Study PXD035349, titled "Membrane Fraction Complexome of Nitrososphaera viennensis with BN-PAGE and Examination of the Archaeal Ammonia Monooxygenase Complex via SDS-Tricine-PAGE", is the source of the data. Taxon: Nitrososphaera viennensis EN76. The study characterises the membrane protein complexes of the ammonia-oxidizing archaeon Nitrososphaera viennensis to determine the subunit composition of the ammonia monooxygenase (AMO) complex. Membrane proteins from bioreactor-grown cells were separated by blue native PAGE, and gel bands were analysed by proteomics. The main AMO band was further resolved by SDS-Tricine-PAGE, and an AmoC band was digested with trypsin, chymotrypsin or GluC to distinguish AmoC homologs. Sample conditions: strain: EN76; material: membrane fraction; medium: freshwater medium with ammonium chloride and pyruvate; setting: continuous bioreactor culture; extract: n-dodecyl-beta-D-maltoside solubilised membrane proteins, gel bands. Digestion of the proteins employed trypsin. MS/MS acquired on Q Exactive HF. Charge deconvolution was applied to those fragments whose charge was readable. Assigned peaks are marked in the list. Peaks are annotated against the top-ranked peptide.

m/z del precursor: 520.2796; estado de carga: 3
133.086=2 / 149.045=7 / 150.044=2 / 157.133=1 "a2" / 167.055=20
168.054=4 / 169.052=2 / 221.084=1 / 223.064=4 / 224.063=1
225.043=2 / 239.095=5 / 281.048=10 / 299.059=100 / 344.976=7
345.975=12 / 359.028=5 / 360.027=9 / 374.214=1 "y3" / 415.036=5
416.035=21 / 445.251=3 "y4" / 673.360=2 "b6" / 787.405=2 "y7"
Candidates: {"ALVEM[Oxidation]IVNDLAAQR": 0.90}
Molecular formula: C66H115N19O22S | Theoretical neutral mass: 1557.8185 Da | Bonds covered: 4 of 13 | Protein's organism: Nitrososphaera viennensis